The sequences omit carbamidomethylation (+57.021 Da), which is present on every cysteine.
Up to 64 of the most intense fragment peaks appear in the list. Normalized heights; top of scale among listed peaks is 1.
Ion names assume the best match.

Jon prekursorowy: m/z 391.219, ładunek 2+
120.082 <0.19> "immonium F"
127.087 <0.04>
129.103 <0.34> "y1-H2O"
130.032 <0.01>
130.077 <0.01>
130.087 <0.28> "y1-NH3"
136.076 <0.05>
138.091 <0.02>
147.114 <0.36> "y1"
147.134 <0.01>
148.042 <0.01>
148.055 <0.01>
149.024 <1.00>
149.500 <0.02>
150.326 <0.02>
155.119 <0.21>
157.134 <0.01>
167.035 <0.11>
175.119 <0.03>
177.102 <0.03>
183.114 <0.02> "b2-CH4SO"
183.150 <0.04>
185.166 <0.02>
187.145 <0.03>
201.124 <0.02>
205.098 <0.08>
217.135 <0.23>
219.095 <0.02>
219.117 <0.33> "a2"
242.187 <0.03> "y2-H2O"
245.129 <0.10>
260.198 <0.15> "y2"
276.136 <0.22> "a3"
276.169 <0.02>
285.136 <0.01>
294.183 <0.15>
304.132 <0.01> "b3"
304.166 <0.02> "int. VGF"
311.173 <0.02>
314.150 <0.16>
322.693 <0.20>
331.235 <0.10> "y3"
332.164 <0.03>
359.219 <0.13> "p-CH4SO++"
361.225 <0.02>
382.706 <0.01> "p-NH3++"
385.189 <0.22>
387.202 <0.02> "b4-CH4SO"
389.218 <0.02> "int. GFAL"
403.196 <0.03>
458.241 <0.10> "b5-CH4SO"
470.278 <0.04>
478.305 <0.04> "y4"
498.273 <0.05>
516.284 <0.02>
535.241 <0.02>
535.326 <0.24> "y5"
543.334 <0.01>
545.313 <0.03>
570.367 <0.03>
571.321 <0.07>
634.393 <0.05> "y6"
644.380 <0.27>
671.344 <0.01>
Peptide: M[Oxidation]VGFALK, probability 0.99
Calculated monoisotopic mass: 780.4204 Da | Intensity explained: 43% | Cleavages seen: 6 of 6 | Stretches of unproven order: none

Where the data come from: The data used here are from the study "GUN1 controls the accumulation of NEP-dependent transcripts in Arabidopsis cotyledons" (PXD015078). Species of origin: Arabidopsis thaliana. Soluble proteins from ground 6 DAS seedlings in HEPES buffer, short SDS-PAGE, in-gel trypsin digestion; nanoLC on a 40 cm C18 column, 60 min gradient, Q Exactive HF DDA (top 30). The sample: strain: Col-0; genotype: wild type; material: seedlings (cotyledons); treatment: lincomycin; time: 6 days after sowing; extract: soluble protein fraction. The protease here was trypsin.